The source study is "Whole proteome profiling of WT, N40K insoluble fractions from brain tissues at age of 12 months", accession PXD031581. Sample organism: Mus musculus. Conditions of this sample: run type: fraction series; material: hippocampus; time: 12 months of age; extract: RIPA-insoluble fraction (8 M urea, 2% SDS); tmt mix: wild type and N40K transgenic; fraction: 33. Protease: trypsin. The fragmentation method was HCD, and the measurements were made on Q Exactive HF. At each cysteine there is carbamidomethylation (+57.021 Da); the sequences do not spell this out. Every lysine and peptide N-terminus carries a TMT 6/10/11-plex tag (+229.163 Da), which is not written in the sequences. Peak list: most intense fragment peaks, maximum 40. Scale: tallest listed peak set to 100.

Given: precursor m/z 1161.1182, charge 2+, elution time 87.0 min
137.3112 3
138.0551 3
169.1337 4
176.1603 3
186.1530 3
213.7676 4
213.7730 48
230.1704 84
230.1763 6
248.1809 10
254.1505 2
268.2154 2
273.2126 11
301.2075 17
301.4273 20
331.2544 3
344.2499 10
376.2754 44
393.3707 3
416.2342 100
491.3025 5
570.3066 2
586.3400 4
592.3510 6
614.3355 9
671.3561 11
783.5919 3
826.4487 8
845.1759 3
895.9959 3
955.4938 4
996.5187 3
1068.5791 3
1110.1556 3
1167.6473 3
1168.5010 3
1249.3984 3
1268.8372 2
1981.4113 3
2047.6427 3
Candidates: {"ADPTGPVEGTVIESFTDK": 0.99}
PTMs: only the fixed ones | Calculated monoisotopic mass: 2320.2204 Da | Bond coverage: 12 of 17 | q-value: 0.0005 | Protein match: Translation initiation factor IF-2, mitochondrial (Mtif2, Q91YJ5) | Protein's organism: Mus musculus
Fragment ions: y1 = 376.2754, y2 = 491.3025, y3 = 592.3510, y5 = 826.4487, y6 = 955.4938, y7 = 1068.5791, y8 = 1167.6473, b1 = 301.2075, b2 = 416.2342, b4 = 614.3355, b5 = 671.3561, b8 = 996.5187, a1 = 273.2126, a4 = 586.3400, int(GPV) = 254.1505, intact tag = 230.1704